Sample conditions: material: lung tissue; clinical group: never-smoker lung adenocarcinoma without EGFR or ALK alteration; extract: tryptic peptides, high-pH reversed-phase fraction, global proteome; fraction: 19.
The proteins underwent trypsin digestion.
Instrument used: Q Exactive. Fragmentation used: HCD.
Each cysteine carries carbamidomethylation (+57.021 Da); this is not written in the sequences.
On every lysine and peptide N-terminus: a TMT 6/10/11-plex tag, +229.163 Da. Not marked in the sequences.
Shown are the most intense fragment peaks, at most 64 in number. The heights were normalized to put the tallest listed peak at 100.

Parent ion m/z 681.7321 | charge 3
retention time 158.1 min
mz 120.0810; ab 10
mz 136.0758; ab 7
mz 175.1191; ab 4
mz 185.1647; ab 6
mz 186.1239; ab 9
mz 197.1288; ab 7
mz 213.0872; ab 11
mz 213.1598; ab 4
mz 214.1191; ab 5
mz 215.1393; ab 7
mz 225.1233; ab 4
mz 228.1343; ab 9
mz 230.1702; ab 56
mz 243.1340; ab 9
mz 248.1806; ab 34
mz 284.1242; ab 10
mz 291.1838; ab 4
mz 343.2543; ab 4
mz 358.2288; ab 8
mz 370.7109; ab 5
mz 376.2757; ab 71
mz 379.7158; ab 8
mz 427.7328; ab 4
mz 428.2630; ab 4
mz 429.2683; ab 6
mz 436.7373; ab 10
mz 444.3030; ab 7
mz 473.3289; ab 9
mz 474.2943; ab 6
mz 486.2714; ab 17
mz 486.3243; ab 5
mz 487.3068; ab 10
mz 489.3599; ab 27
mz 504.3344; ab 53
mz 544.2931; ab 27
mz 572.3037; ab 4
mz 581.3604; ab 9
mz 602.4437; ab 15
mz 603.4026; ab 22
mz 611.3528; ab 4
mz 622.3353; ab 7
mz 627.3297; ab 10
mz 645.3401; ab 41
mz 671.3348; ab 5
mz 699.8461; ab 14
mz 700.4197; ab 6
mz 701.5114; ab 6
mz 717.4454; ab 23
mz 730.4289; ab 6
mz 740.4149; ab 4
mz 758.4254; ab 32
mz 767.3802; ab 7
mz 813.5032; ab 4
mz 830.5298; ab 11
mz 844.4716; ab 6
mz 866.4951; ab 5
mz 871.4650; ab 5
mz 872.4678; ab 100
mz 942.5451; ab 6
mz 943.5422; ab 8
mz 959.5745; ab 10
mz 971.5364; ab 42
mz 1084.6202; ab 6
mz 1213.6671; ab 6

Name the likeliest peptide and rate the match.
1) QADTLNVIELNVQK, almost certain, 99%

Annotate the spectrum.
b6 at 872.4678, y1 at 376.2757, tag ion at 230.1702, y2 at 504.3344, b7 at 971.5364, b4 at 645.3401, b5 at 758.4254, b3 at 544.2931, y4 at 717.4454, y3 at 603.4026, y5 at 830.5298, y2-NH3 at 487.3068, y6 at 959.5745, b4-H2O at 627.3297, int(IE) at 243.1340, int(LN) at 228.1343, int(NV-CO) at 186.1239, a7 at 943.5422, b1 at 358.2288, int(TL-H2O) at 197.1288, int(TL) at 215.1393, y4-NH3 at 700.4197, y6-NH3 at 942.5451, b9 at 1213.6671, int(VI-CO) at 185.1647, b8 at 1084.6202, a6 at 844.4716, b2 at 429.2683, a5 at 730.4289, int(NV) at 214.1191, y2-H2O at 486.3243, y5-NH3 at 813.5032, int(IE-H2O) at 225.1233, int(VI) at 213.1598, b5-H2O at 740.4149

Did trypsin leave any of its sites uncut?
It has none.

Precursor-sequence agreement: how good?
Calc. m/z 681.7332, error -1.6 ppm.

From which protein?
Syntaxin-11 (STX11, O75558), residues 238 to 251.

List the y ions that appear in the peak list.
y1, y2, y3, y4, y5 and y6.